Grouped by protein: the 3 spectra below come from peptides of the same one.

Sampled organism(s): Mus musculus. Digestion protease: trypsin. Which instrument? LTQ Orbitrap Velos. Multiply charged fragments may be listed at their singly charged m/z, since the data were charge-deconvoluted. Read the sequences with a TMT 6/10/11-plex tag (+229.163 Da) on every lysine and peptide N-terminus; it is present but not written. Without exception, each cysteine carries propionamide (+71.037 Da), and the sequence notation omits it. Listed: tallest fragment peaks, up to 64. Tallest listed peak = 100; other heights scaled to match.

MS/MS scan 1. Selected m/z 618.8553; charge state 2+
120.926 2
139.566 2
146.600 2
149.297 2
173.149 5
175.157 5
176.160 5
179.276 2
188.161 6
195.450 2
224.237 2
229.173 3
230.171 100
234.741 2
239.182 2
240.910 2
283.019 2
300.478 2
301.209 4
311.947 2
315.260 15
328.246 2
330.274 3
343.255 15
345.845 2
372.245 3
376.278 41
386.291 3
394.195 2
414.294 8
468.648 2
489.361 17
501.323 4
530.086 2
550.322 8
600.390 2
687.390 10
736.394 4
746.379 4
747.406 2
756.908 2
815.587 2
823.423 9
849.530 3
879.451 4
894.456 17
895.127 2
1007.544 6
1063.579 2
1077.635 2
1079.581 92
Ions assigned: 230.17: whole tag | 376.28: y1 | 894.46: y6 | 315.26: a1 | 343.26: b1 | 687.39: b5 | 823.42: y5 | 414.29: b2 | 550.32: y2 | 736.39: y4 | 501.32: b3 | 386.29: a2
Top hit: LASGECK (prob. 98%)

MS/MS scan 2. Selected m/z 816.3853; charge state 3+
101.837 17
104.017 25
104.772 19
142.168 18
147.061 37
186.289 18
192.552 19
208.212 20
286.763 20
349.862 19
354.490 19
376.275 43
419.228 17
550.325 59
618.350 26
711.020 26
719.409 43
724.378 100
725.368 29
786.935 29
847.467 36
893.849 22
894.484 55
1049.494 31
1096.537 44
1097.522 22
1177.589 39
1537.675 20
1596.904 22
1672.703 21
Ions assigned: 724.38: y3 | 550.33: y2 | 894.48: y5 | 1096.54: y7 | 719.41: b4 | 376.28: y1 | 1177.59: b8 | 847.47: b5 | 1049.49: b7 | 618.35: b3 | 419.23: y4²⁺
Top hit: CTLTQDSQCSDGLCCK (prob. 99%)

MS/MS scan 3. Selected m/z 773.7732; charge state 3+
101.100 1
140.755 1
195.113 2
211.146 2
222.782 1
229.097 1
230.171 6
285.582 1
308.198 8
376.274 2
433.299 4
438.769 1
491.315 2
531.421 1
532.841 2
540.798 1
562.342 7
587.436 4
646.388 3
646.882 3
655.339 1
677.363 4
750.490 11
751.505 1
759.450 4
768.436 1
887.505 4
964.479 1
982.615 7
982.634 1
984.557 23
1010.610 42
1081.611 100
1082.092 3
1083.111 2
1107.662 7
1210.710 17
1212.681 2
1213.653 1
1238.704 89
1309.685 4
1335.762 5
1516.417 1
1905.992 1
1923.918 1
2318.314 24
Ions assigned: 1081.61: y8 | 1238.70: b6 | 1010.61: b4 | 984.56: y7 | 1210.71: a6 | 750.49: b2 | 308.20: int. PPL | 562.34: y3 | 982.62: a4 | 1107.66: b5 | 230.17: whole tag | 1335.76: b7 | 677.36: y4 | 587.44: b1 | 887.51: y6 | 433.30: y2 | 195.11: int. PP | 211.15: int. PL | 376.27: y1
Top hit: KYPYPMPPLPDEGK (prob. 99%)

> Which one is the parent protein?
Disintegrin and metalloproteinase domain-containing protein 22 (Adam22, Q9R1V6).

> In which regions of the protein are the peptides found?
LASGECK (385-391), CTLTQDSQCSDGLCCK (475-490), KYPYPMPPLPDEGK (877-890).

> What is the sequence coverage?
Sequence coverage is 4% (37 of 904 residues).